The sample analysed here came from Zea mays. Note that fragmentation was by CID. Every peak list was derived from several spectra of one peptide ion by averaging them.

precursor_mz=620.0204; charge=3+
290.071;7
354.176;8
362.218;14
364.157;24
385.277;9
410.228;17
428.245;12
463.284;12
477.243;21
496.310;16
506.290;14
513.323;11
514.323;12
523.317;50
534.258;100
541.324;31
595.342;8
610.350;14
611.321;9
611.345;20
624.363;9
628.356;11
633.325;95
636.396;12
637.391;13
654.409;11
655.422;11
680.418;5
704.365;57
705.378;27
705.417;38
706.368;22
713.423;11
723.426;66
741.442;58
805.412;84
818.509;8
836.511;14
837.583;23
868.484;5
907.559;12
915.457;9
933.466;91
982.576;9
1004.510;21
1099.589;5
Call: QLVSLISLAGATAVGLC[Carbamidomethyl]GK
How sure: 99%
Modified residues: carbamidomethylation on C17
Formula: C81H144N22O25S
Theoretical neutral mass: 1857.0394 Da
Share of listed intensity explained: 75%
Bonds covered: 13 of 18
Fragment ions:
| m/z | ion |
|---|---|
| 364.157 | y3 |
| 477.243 | y4 |
| 534.258 | y5 |
| 633.325 | y6 |
| 704.365 | y7 |
| 805.412 | y8 |
| 933.466 | y10 |
| 1004.510 | y11 |
| 428.245 | b4 |
| 541.324 | b5 |
| 654.409 | b6 |
| 741.442 | b7 |
| 982.576 | b10 |
| 915.457 | y10-H2O |
| 1099.589 | y12-H2O |
| 410.228 | b4-H2O |
| 523.317 | b5-H2O |
| 636.396 | b6-H2O |
| 637.391 | b6-NH3 |
| 723.426 | b7-H2O |
| 836.511 | b8-H2O |
| 907.559 | b9-H2O |
| 513.323 | a5 |
| 705.378 | y7 M+1 |